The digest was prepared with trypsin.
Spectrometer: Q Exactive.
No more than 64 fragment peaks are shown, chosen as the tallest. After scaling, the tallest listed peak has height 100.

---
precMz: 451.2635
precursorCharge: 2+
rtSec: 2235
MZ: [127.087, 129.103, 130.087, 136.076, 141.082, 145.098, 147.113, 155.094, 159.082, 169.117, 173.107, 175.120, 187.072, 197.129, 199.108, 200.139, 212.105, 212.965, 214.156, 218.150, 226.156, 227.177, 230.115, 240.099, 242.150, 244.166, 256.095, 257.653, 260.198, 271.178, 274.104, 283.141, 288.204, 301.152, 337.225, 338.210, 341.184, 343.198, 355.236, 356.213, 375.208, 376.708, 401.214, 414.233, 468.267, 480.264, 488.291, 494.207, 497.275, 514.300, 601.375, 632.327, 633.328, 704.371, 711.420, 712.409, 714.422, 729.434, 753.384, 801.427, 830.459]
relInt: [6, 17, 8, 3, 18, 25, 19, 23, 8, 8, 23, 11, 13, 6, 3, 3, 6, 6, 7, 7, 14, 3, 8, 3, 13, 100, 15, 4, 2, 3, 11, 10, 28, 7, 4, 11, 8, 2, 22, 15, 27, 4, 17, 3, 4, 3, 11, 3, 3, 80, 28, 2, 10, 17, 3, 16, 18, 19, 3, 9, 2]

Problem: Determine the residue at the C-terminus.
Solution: Lysine, K.

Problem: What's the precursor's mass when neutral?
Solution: The calculation (m/z − 1.00728) × 2 returns 900.512 Da.

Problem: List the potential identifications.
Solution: ATQLLMPK (confident)

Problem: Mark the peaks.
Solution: y1-H2O = 129.10, y1-NH3 = 130.09, a2 = 145.10, y1 = 147.11, y2-H2O = 226.16, y2 = 244.17, b3-H2O = 283.14, b3 = 301.15, int TQL = 343.20, int QLL = 355.24, y3 = 375.21, b4 = 414.23, y4 = 488.29, y5 = 601.38, y6-NH3 = 712.41, y6 = 729.43

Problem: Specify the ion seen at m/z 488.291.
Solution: The peak at m/z 488.291 is y4: the last 4 residues (LMPK), charge 1+.